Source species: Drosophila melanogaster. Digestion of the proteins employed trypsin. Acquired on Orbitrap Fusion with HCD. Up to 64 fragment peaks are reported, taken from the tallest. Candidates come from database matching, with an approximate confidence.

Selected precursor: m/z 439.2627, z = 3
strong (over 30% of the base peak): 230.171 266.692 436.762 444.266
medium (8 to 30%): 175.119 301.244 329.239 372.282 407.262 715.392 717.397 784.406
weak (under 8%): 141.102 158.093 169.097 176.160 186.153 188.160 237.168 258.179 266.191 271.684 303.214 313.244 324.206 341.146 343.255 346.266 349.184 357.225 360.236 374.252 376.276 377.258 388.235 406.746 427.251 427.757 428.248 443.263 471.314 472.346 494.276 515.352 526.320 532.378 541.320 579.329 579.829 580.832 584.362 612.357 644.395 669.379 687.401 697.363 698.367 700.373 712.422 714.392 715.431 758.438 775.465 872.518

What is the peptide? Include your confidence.
[TMT6plex]-VDPAGDK[TMT6plex]R
Estimated confidence: almost certain

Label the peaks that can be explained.
141.102 -> PA-CO internal, 158.093 -> y1-NH3, 169.097 -> PA internal, 175.119 -> y1, 230.171 -> cleaved tag, 258.179 -> y2-NH3^2, 266.692 -> y2^2, 301.244 -> a1, 324.206 -> y3^2, 329.239 -> b1, 341.146 -> DPAG internal, 388.235 -> y5^2, 427.757 -> y6-H2O^2, 428.248 -> y6-NH3^2, 436.762 -> y6^2, 444.266 -> b2, 494.276 -> y7^2, 515.352 -> y2-NH3, 532.378 -> y2, 541.320 -> b3, 584.362 -> a4, 612.357 -> b4, 669.379 -> b5, 687.401 -> y4-NH3, 758.438 -> y5-NH3, 775.465 -> y5, 784.406 -> b6, 872.518 -> y6

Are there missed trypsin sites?
The missed-cleavage count is 1, with no cut after K7.